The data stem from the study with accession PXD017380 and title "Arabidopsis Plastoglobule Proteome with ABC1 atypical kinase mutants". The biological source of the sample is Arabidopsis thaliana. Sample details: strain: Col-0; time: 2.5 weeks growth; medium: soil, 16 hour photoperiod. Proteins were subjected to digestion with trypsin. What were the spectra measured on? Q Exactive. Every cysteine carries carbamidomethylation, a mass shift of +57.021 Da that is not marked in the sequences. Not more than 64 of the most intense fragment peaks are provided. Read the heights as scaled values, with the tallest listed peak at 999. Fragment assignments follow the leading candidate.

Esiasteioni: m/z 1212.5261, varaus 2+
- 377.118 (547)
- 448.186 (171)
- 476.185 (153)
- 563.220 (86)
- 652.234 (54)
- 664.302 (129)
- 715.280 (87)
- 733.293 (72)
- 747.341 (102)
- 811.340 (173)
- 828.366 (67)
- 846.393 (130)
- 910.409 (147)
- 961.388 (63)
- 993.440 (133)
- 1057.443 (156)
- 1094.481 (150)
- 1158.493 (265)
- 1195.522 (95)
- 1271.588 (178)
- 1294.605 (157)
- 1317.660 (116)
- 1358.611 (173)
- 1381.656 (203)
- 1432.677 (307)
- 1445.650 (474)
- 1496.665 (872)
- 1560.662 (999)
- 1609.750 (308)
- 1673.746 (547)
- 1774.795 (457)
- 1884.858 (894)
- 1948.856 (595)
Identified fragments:
* 664.302 = y6+
* 733.293 = b7-H2O+
* 747.341 = y7-CH4SO+
* 811.340 = y7+
* 828.366 = y15-H2O++
* 910.409 = y8+
* 993.440 = y9-CH4SO+
* 1057.443 = y9+
* 1158.493 = y10+
* 1271.588 = y11+
* 1294.605 = y12-CH4SO+
* 1358.611 = y12+
* 1445.650 = y13+
* 1496.665 = y14-CH4SO+
* 1560.662 = y14+
* 1609.750 = y15-CH4SO+
* 1673.746 = y15+
* 1774.795 = y16+
Top hit: CSDVSTTIDSSLTM[Oxidation]VM[Oxidation]GDDMVK (probable)
PTMs: oxidation on M14 and oxidation on M16
Elemental formula: C95H162N24O41S4
Monoisotopic mass: 2423.0212 Da
Error: +6.8 ppm
Explained intensity: 60%
Bond coverage: 11 of 21
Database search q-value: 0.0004
Residues the ladder does not order: C1-T6, G17-K22